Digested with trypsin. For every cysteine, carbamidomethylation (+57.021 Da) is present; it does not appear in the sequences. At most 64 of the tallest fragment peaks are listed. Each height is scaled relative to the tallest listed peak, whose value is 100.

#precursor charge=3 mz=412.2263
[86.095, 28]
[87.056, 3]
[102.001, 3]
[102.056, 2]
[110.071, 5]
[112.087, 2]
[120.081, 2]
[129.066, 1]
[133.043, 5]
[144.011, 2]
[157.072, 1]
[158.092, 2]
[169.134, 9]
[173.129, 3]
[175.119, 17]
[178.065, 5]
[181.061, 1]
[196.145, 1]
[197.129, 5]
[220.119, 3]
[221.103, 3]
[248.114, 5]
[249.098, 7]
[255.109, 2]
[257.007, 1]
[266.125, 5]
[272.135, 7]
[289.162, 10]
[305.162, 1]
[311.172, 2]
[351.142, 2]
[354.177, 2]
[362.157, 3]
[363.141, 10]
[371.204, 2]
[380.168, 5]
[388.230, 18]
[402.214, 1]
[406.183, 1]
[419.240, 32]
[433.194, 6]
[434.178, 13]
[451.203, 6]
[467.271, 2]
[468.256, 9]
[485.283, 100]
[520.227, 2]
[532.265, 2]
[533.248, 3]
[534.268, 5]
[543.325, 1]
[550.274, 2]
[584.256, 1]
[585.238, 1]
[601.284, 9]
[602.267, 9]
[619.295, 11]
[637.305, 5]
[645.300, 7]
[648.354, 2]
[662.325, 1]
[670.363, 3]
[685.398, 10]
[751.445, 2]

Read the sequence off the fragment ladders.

Neutral mass 1233.657 Da (precursor m/z 412.2263, 3+).

y ions: C-terminus first, starting mass water plus a proton (19.018):
y1 175.119: +156.101 = R
y2 289.162: +114.043 = N
y3 388.230: +99.068 = V
y4 485.283: +97.053 = P
y6 685.398: +200.115 = perhaps L/I + S, or T + V (order unknown)
MH+ exceeds the last y ion by 549.27, corresponding to an unresolved gap

b series, read from the N-terminus, beginning at a proton (1.007):
b2 266.125: +265.118 = perhaps H + Q (order unknown)
b3 380.168: +114.043 = N
b4 451.203: +71.035 = A
b5 550.274: +99.071 = V
b6 637.305: +87.031 = S

The complement of y 485.283 lies 113.08 from b 637.305: L/I

These steps get as far as [265.118 Da]NAVSLPVNR, leaving the gaps open. Read L as L or I.

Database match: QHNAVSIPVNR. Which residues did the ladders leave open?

265.118: QH, 265.117 by calculation
Whole peptide: calculated 1233.658 Da, measured 1233.657.

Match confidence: high
Matched peaks:
m/z 86.095: imm. L/I
m/z 87.056: imm. N
m/z 110.071: imm. H
m/z 112.087: imm. R-NH3
m/z 158.092: y1-NH3
m/z 169.134: internal-PV-CO
m/z 175.119: y1
m/z 197.129: internal-PV
m/z 248.114: b2-H2O
m/z 249.098: b2-NH3
m/z 266.125: b2
m/z 272.135: y2-NH3
m/z 289.162: y2
m/z 311.172: internal-PVN
m/z 362.157: b3-H2O
m/z 363.141: b3-NH3
m/z 371.204: y3-NH3
m/z 380.168: b3
m/z 388.230: y3
m/z 433.194: b4-H2O
m/z 434.178: b4-NH3
m/z 451.203: b4
m/z 467.271: y4-H2O
m/z 468.256: y4-NH3
m/z 485.283: y4
m/z 532.265: b5-H2O
m/z 533.248: b5-NH3
m/z 550.274: b5
m/z 619.295: b6-H2O
m/z 637.305: b6
m/z 685.398: y6